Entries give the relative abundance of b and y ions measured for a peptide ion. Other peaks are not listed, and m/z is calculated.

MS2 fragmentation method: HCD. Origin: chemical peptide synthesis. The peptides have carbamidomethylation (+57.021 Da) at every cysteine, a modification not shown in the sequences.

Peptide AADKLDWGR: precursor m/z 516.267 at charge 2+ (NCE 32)
143.08, 27 [b2]
175.12, 14 [y1]
232.14, 9 [y2]
258.11, 11 [b3]
386.20, 8 [b4]
387.72, 41 [y6^2+]
418.22, 99 [y3]
445.23, 43 [y7^2+]
480.75, 36 [y8^2+]
499.29, 16 [b5]
533.25, 83 [y4]
614.31, 15 [b6]
646.33, 100 [y5]
774.43, 19 [y6]
800.39, 1 [b7]
889.45, 29 [y7]
960.49, 3 [y8]

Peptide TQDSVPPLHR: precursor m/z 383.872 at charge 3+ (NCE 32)
156.59, 1 [y2^2+]
175.12, 25 [y1]
230.11, 22 [b2]
261.66, 19 [y4^2+]
310.19, 61 [y5^2+]
312.18, 16 [y2]
345.14, 8 [b3]
425.26, 18 [y3]
432.17, 8 [b4]
522.31, 100 [y4]
531.24, 3 [b5]
619.37, 71 [y5]
628.29, 1 [b6]
718.44, 1 [y6]
805.47, 1 [y7]
920.49, 1 [y8]

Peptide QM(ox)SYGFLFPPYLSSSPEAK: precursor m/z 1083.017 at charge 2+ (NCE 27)
147.11, 2 [y1]
218.15, 2 [y2]
276.10, 5 [b2]
363.13, 2 [b3]
444.25, 5 [y4]
531.28, 3 [y5]
588.30, 2 [y11^2+]
618.31, 2 [y6]
705.34, 7 [y7]
730.29, 3 [b6]
818.43, 4 [y8]
843.37, 6 [b7]
981.49, 1 [y9]
990.44, 9 [b8]
1078.54, 7 [y10]
1175.59, 100 [y11]
1322.66, 25 [y12]
1435.75, 8 [y13]
1582.82, 3 [y14]
1639.84, 7 [y15]
1802.90, 2 [y16]
1889.93, 3 [y17]

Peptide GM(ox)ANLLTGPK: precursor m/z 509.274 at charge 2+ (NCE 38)
147.11, 12 [y1]
205.06, 58 [b2]
244.17, 57 [y2]
276.10, 8 [b3]
301.19, 95 [y3]
390.14, 1 [b4]
402.23, 100 [y4]
503.23, 2 [b5]
515.32, 55 [y5]
628.40, 39 [y6]
742.45, 46 [y7]
813.48, 93 [y8]
960.52, 1 [y9]

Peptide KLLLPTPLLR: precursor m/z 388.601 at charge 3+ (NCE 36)
175.12, 36 [y1]
242.19, 4 [b2]
249.67, 14 [y4^2+]
288.20, 21 [y2]
355.27, 15 [b3]
401.29, 36 [y3]
468.35, 54 [b4]
498.34, 100 [y4]
565.41, 2 [b5]
599.39, 4 [y5]
666.45, 1 [b6]
696.44, 2 [y6]